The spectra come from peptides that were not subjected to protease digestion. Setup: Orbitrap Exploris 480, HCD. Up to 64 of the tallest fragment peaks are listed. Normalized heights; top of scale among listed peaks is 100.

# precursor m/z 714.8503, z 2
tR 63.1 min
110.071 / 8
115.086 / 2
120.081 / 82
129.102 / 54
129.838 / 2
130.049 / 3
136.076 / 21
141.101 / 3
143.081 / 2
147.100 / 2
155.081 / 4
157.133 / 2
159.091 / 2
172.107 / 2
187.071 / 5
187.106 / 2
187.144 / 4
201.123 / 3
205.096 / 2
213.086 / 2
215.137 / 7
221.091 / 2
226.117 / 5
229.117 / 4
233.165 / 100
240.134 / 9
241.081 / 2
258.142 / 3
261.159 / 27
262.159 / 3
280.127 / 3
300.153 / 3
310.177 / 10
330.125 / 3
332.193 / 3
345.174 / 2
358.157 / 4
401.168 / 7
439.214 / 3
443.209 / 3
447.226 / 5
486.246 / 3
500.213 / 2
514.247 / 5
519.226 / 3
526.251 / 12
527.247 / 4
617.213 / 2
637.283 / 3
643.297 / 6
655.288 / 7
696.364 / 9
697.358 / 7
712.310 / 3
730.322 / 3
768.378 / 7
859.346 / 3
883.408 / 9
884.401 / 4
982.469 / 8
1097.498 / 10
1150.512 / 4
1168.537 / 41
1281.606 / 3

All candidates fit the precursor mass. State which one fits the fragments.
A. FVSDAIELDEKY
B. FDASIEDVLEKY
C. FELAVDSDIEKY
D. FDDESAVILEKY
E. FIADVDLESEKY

E

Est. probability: 0.99
Identified fragments: 120.081 -> F immonium; 136.076 -> Y immonium; 187.071 -> internal-AD; 201.123 -> internal-DL-CO; 229.117 -> internal-DL; 233.165 -> a(2); 240.134 -> internal-EK-H2O; 258.142 -> internal-EK; 261.159 -> b(2); 300.153 -> internal-IAD; 310.177 -> y(2); 332.193 -> b(3); 345.174 -> internal-SEK; 401.168 -> internal-ADVD; 439.214 -> y(3); 447.226 -> b(4); 526.251 -> y(4); 637.283 -> y(5)-H2O; 643.297 -> b(6)-H2O; 655.288 -> y(5); 768.378 -> y(6); 883.408 -> y(7); 982.469 -> y(8); 1097.498 -> y(9); 1150.512 -> y(10)-H2O; 1168.537 -> y(10); 1281.606 -> y(11)